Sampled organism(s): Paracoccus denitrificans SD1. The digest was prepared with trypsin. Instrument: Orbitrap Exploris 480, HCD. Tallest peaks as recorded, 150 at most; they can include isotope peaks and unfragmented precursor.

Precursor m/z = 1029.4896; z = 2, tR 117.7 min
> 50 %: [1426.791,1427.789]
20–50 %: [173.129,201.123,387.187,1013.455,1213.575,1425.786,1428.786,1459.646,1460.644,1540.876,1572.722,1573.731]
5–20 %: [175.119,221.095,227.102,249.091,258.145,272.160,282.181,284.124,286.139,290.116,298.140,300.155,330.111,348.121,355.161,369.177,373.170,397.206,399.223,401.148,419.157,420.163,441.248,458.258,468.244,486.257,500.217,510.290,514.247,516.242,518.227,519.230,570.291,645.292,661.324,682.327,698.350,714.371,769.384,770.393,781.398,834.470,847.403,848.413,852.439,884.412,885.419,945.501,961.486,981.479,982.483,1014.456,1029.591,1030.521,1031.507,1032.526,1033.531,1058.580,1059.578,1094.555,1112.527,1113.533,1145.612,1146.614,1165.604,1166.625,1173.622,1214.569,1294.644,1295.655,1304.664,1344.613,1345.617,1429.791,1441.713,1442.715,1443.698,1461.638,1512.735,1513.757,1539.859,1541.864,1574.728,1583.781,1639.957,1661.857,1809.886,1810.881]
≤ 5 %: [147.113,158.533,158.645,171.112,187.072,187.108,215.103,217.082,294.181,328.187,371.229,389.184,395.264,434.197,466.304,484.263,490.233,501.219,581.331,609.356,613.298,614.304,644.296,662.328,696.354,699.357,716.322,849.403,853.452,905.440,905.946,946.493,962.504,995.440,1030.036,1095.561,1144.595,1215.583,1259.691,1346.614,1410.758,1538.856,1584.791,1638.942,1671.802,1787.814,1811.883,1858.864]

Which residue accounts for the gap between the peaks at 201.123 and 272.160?
Here the gap is 71.037, a match for alanine (A) with its residue mass of 71.037.

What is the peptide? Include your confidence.
SIADVLDMTVEDAQEFFK
Estimated confidence: very high

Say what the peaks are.
1459.646 y12
387.187 b4
173.129 a2
201.123 b2
1013.455 y8
1213.575 y10
1572.722 y13
1460.644 y12 M+1
1573.731 y13 M+1
286.139 ADV internal
1112.527 y9
369.177 b4-H2O
1344.613 y11
468.244 b5-H2O
486.257 b5
769.384 y6
330.111 DMT-H2O internal
1214.569 y10 M+1
1345.617 y11 M+1
1014.456 y8 M+1
441.248 y3
458.258 a5
884.412 y7
1113.533 y9 M+1
570.291 y4
698.350 y5
272.160 b3
300.155 IAD internal
1574.728 y13 M+2
885.419 y7 M+1
714.371 b7
1461.638 y12 M+2
348.121 DMT internal
770.393 y6 M+1
399.223 IADV internal
1671.802 y14
696.354 b7-H2O
294.181 y2
147.113 y1
581.331 b6-H2O
1215.583 y10 M+2
1346.614 y11 M+2
328.187 DVL internal
699.357 y5 M+1
995.440 y8-H2O

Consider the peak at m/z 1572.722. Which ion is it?
Peak m/z 1572.722 -> y13: the last 13 residues (LDMTVEDAQEFFK), charge 1+.

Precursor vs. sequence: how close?
The error is -0.8 ppm relative to the theoretical m/z of 1029.4904.

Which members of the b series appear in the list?
b2, b3, b4, b5 and b7.